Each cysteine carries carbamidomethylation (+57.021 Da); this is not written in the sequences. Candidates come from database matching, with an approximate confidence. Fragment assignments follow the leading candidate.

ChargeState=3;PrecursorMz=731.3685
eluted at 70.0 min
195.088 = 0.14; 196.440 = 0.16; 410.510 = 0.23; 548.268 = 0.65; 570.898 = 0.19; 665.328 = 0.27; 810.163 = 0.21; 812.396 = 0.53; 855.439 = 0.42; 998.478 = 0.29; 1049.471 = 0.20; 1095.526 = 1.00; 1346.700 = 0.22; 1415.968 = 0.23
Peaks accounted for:
- y8, 1095.526
- y8++, 548.268
- y6, 812.396
- b8, 855.439
- y7, 998.478
- y5, 665.328
Suggested sequence: LVDVGLEELEPWFDDLFR
Posterior probability: 90%
Next best: none in contention
Mods: none
Monoisotopic mass: 2191.0837 Da
Precursor error: -0.0 ppm
Intensity explained: 67%
Bonds covered: 5 of 17

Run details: Species sampled: Ferrimicrobium acidiphilum DSM 19497. Recorded for this sample: strain: DSM 19497; material: cells. Protease used: trypsin. Fragmentation was carried out by HCD, with Orbitrap Fusion as the instrument.